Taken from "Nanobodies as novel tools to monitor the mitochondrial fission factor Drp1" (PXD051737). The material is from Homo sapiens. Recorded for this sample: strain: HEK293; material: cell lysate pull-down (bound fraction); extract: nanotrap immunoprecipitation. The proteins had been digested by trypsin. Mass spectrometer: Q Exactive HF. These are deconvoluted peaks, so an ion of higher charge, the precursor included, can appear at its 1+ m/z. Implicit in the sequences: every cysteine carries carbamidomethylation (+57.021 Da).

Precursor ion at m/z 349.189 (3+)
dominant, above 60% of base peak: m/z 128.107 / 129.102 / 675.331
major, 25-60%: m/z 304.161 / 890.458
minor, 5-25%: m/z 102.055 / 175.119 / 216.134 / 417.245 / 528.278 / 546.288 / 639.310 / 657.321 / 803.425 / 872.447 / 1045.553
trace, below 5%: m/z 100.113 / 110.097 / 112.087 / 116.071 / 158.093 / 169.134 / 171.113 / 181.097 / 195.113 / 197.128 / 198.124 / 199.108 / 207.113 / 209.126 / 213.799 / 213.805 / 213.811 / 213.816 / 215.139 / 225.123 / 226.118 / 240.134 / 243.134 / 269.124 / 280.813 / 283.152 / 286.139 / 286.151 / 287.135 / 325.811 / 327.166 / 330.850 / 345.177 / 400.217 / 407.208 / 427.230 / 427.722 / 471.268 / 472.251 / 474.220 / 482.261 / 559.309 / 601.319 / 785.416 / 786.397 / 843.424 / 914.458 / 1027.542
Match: LEKEELER
Reliability: 99%
Also possible: nothing close
Modifications: none; Elemental formula: C44H76N12O17; Explained intensity: 45%; Bonds covered: 6 of 7; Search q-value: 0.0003; Precursor neutral mass: 1044.545 Da; Order not shown by the fragments: L1-E2
Labelled peaks:
* 102.055 = immonium E
* 112.087 = immonium R-NH3
* 158.093 = y1-NH3
* 175.119 = y1
* 209.126 = y3^2
* 215.139 = a2
* 225.123 = b2-H2O
* 243.134 = b2
* 286.151 = y2-H2O
* 287.135 = y2-NH3
* 304.161 = y2
* 400.217 = y3-NH3
* 417.245 = y3
* 482.261 = b4-H2O
* 528.278 = y4-H2O
* 546.288 = y4
* 657.321 = y5-H2O
* 675.331 = y5
* 785.416 = y6-H2O
* 786.397 = y6-NH3
* 803.425 = y6
* 914.458 = y7-H2O
* 1045.553 = p